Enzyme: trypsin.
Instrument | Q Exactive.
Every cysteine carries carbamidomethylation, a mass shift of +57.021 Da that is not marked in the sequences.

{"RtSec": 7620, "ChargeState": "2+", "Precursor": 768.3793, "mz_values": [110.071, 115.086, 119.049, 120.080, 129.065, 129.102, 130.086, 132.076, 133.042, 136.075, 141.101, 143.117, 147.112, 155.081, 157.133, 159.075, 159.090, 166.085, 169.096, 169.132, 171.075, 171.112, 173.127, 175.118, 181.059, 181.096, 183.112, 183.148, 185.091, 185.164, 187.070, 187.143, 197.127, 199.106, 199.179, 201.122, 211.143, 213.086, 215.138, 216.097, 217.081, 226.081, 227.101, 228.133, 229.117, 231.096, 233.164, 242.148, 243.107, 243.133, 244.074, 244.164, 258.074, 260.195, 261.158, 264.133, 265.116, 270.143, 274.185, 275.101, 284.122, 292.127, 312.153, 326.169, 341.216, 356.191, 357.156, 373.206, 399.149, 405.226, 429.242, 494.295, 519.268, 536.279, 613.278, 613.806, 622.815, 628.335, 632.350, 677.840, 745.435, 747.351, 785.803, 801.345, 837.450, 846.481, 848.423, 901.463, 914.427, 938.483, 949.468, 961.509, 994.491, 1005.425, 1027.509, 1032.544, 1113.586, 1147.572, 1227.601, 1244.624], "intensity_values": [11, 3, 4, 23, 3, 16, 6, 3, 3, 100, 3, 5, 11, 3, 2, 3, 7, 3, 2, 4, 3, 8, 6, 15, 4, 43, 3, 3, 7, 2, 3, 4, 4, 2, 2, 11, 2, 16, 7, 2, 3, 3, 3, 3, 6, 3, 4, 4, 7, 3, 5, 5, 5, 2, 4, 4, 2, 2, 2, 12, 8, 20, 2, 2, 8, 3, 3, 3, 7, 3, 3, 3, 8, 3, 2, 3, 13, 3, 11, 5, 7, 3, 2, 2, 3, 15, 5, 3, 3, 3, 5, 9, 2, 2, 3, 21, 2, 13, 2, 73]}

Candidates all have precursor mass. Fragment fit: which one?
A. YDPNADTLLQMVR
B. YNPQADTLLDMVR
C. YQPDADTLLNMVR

Option C, YQPDADTLLNMVR. Matched fragment ions of the b and y series: 3 for A, 3 for B and 13 for C.

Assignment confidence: 0.99
Peak identities:
136.075 immonium Y
159.075 int DA-CO
175.118 y1
185.091 int PD-CO
187.070 int DA
187.143 int TL-CO
197.127 int TL-H2O
213.086 int PD
215.138 int TL
217.081 int DT
228.133 int LN
264.133 a2
274.185 y2
275.101 b2-NH3
284.122 int PDA
292.127 b2
341.216 int LLN
399.149 int PDAD
405.226 y3
519.268 y4
613.278 int PDADTL
613.806 y11-H2O²⁺
622.815 y11²⁺
632.350 y5
677.840 y12-H2O²⁺
745.435 y6
846.481 y7
961.509 y8
1032.544 y9
1147.572 y10
1227.601 y11-NH3
1244.624 y11